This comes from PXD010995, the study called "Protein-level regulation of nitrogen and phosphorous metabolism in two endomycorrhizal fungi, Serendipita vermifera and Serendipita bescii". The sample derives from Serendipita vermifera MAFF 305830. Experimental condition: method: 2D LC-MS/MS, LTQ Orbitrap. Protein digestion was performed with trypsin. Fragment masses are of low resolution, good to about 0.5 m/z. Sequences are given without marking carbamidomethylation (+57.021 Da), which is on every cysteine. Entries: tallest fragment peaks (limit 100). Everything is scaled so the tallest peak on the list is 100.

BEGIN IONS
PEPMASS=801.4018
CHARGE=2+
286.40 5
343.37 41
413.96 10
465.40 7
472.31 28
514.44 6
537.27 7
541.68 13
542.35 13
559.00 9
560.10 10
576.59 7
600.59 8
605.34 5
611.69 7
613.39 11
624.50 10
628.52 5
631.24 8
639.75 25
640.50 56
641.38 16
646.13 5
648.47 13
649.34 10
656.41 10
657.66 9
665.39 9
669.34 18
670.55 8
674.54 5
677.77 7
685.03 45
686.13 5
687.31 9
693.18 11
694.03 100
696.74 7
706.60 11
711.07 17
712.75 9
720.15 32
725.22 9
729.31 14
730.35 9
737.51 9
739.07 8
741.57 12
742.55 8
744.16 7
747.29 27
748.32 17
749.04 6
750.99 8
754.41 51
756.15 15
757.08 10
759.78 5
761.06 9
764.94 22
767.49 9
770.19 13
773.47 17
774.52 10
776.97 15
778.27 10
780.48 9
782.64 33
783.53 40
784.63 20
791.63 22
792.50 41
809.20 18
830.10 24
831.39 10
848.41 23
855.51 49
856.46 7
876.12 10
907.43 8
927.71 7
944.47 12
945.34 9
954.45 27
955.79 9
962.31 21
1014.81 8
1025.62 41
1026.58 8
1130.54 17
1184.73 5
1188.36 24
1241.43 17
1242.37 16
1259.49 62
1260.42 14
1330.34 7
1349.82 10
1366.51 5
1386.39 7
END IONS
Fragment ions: 343.37 [y3 +PAR], 472.31 [y4 +E], 640.50 [y6 +PA], 754.41 [y7 +N], 855.51 [y8 +T], 954.45 [y9 +V], 1025.62 [y10 +A], 694.03 [y13^2 +PTY], 750.99 [y14^2 +N], 648.47 [b6], 747.29 [b7 +V], 848.41 [b8 +T], 962.31 [b9 +N], 1130.54 [b11 +PA], 1259.49 [b12 +E], 685.03 [y13-H2O^2], 560.10 [b5-NH3], 631.24 [b6-NH3], 729.31 [b7-H2O], 831.39 [b8-NH3], 944.47 [b9-H2O], 792.50 [prec-H2O^2], 641.38 [y6 13C], 856.46 [y8 13C], 945.34 [b9-H2O 13C], 1026.58 [y10 13C], 1260.42 [b12 13C]
Best candidate: TNPTYAVTNPAEPAR
Posterior probability: 0.99
Modifications: none
Calculated mass: 1600.7845 Da
Mass error: +2.8 ppm
Explained intensity: 47%
Backbone bonds with an ion: 9 of 14
Taxon: Serendipita vermifera
Precursor neutral mass: 1600.789 Da
Stretches of unproven order: P3-Y5, P10-A11, P13-R15